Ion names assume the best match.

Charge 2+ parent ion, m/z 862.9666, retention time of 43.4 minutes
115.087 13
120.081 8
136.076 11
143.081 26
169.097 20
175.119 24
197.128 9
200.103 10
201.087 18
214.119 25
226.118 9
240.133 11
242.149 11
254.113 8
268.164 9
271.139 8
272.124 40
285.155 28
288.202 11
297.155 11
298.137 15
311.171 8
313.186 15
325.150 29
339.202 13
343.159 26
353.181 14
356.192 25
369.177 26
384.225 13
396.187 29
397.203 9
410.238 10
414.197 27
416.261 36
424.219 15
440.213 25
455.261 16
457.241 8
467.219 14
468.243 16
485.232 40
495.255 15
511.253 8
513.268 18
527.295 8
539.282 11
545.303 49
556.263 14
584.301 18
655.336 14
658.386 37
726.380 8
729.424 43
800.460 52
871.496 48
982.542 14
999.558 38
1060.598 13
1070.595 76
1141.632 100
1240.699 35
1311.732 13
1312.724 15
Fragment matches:
1141.632	y11
1070.595	y10
800.460	y7
545.303	y4
871.496	y8
729.424	y6
272.124	internal AAQ(+0.98)
485.232	b6
999.558	y9
658.386	y5
416.261	y3
1240.699	y12
396.187	b5-H2O
325.150	b4-H2O
414.197	b5
143.081	b2
343.159	b4
214.119	b3
175.119	y1
584.301	b7
201.087	internal AQ(+0.98)
1312.724	y13 isotope
313.186	internal AAVA
467.219	b6-H2O
655.336	b8
1311.732	y13
115.087	a2
242.149	internal QL
288.202	y2
200.103	internal AQ
271.139	internal AAQ
726.380	b9
527.295	y4-H2O
457.241	a6
Putative peptide: AAAQ(+0.98)AAVAAQAAALEQLR
Match probability: 99%
Mods: deamidation on Q4; Intensity explained: 70%; Cleavages seen: 16 of 17; Protein: AT-rich interactive domain-containing protein 3A (ARID3A, Q99856); Position in protein: 433-450; Organism: Homo sapiens; Residues whose order the peaks leave open: none

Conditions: The sample was obtained from Homo sapiens. Fragmentation type: HCD.